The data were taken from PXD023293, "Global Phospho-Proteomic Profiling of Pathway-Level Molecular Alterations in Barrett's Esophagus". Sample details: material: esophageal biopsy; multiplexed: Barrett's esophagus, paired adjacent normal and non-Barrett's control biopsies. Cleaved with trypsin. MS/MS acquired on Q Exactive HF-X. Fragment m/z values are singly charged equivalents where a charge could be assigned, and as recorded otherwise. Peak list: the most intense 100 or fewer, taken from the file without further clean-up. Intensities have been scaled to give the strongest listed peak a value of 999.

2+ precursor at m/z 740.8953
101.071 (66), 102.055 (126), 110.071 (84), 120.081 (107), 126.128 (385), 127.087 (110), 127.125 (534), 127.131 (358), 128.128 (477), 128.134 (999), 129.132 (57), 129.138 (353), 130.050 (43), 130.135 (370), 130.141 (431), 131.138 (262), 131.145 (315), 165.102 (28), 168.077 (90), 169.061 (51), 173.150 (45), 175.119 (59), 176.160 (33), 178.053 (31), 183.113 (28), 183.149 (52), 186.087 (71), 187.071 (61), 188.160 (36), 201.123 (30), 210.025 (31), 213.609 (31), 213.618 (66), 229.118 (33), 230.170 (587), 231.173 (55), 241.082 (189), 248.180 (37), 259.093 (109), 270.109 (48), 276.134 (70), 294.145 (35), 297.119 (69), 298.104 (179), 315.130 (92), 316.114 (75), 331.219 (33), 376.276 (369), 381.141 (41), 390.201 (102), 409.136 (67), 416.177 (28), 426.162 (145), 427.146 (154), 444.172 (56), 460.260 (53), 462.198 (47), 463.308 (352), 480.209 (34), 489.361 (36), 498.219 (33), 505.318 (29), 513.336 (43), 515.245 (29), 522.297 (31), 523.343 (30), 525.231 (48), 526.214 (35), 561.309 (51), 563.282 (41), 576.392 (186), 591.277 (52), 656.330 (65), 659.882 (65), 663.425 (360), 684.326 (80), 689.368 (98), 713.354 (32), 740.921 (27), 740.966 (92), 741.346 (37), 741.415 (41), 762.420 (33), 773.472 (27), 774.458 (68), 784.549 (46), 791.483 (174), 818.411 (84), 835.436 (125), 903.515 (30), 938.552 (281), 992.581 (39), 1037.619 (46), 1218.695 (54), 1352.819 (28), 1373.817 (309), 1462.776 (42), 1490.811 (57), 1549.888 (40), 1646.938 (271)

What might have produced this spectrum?
QGEEVFQSLSK(tmt) - 99%

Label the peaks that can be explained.
mz,ion
101.071,a1
102.055,E immonium
120.081,F immonium
126.128,tag reporter
127.125,tag reporter
127.131,tag reporter
128.128,tag reporter
128.134,tag reporter
129.132,tag reporter
129.138,tag reporter
130.135,tag reporter
130.141,tag reporter
131.138,tag reporter
131.145,tag reporter
168.077,b2-18
169.061,b2-17
186.087,b2
230.170,cleaved tag
231.173,cleaved tag M+1
297.119,b3-18
298.104,b3-17
315.130,b3
316.114,GEE internal
376.276,y1
416.177,a4
426.162,b4-18
427.146,b4-17
444.172,b4
463.308,y2
525.231,b5-18
526.214,b5-17
576.392,y3
663.425,y4
773.472,y5-18
774.458,y5-17
791.483,y5
938.552,y6
1037.619,y7

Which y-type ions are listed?
y1, y2, y3, y4, y5, y6 and y7.

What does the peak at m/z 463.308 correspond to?
The peak at m/z 463.308 is the ion y2, which here means the last 2 residues (SK), charge 1+.

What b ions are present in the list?
b2, b3 and b4.

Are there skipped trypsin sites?
Missed cleavages: none.